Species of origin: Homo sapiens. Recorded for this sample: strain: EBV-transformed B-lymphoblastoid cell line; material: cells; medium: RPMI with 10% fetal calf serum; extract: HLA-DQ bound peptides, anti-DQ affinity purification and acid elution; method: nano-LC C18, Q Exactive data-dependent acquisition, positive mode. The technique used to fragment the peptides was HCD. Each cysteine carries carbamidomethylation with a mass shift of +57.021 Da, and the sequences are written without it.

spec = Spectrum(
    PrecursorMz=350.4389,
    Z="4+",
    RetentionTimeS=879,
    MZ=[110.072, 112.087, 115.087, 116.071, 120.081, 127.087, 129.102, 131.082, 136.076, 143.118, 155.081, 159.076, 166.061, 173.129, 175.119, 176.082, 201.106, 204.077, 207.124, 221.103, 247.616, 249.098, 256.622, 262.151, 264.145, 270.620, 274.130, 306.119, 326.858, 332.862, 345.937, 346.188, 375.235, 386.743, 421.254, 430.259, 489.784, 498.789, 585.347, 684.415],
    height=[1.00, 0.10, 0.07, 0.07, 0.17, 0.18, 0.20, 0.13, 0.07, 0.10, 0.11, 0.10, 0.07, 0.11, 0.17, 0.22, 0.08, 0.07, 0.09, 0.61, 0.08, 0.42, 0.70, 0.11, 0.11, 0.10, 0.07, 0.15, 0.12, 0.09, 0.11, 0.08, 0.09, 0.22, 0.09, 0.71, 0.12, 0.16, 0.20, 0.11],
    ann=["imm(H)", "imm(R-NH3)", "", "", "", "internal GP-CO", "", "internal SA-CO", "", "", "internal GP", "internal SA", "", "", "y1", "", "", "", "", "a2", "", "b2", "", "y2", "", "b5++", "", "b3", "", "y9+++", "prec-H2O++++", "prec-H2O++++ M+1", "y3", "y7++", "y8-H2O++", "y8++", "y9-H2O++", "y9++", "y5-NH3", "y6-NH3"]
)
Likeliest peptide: (-17.03)-QHGPHSAVARISR, probability 99%
Modified residues: cyclisation to pyroglutamate on the N-terminus
Error: -0.8 ppm
Matched intensity: 68%
Cleavages seen: 8 of 12
From protein: Syntaxin-11 (STX11, O75558)
Protein positions: 117-129
Precursor neutral mass: 1397.726 Da
Order not shown by the fragments: Q1-H2, A7-R10